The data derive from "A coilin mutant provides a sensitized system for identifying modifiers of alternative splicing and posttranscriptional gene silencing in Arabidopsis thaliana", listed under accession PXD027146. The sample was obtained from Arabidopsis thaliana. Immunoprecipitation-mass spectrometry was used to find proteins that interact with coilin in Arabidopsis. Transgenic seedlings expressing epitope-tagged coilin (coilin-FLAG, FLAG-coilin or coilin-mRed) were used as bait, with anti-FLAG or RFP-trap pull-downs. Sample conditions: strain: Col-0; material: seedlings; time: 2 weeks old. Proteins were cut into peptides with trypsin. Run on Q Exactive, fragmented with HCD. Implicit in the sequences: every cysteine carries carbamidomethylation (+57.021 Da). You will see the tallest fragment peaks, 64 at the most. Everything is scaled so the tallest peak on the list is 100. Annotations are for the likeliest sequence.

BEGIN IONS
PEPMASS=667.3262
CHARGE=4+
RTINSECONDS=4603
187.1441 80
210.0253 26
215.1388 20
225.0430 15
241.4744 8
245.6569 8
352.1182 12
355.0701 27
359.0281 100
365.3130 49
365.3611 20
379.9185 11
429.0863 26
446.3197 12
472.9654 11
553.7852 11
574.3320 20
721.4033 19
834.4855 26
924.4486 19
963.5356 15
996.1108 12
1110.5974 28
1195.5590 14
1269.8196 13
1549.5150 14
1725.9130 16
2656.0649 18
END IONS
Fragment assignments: 187.1441 (a2), 1110.5974 (y9), 834.4855 (y7), 215.1388 (b2), 574.3320 (y5), 721.4033 (y6), 924.4486 (y15++), 963.5356 (y8)
Plausible peptides:
- TIVDDFKDYADLCFELFGDRVK (confidence 90%)
Elemental formula: C121H180N28O38S | Share of listed intensity explained: 35% | Stretches of unproven order: T1-I2, V3-K7, D8-C13, G18-K22